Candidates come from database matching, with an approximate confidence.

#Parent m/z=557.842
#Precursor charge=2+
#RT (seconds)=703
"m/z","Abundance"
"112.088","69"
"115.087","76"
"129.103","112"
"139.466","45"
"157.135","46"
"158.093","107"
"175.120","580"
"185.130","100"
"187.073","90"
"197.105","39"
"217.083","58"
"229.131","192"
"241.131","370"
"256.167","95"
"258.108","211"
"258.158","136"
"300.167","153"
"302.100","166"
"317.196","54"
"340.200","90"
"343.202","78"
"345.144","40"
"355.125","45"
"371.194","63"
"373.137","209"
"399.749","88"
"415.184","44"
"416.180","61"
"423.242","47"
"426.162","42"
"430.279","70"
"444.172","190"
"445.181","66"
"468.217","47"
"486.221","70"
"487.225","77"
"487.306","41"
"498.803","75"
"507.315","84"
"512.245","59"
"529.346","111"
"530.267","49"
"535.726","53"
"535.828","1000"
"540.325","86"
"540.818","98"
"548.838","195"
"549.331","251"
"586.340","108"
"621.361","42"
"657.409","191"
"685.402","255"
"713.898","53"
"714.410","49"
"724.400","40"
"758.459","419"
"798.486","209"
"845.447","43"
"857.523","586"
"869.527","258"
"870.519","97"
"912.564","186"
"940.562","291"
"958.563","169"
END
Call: TRVTQVLAAR
Probability correct: 0.99
Lower-ranked matches: none
Modified residues: none
Explained intensity: 60%
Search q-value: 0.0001
Protein: Phosphomethylpyrimidine synthase (DEACI_0775, A0A8S0Y1Z0)
Order not shown by the fragments: none
Annotation: 857.523: y8+, 175.120: y1+, 758.459: y7+, 241.131: b2-NH3+, 940.562: b9+, 869.527: b8+, 685.402: b6+, 549.331: prec-NH3++, 798.486: b7+, 548.838: prec-H2O++, 229.131: y2-NH3+, 657.409: y6+, 912.564: a9+, 300.167: y3-NH3+, 258.158: b2+, 529.346: y5+, 586.340: b5+, 158.093: y1-NH3+, 185.130: internal-LA, 256.167: internal-LAA, 340.200: b3-NH3+, 399.749: b7++, 507.315: y9++, 343.202: b6++, 498.803: y9-NH3++, 430.279: y4+, 112.088: immonium R-NH3, 317.196: y3+, 157.135: internal-LA-CO

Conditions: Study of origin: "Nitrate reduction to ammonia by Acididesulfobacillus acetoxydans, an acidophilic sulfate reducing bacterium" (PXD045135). The sample was taken from Acididesulfobacillus acetoxydans. Sample conditions: strain: DSM 29876; material: cells; medium: anoxic basal medium with glycerol and yeast extract; time: mid-exponential phase; treatment: sulfate as electron acceptor (20 mM sulfate). Digestion of the proteins employed trypsin. MS/MS on Orbitrap Exploris 480, fragmentation by HCD.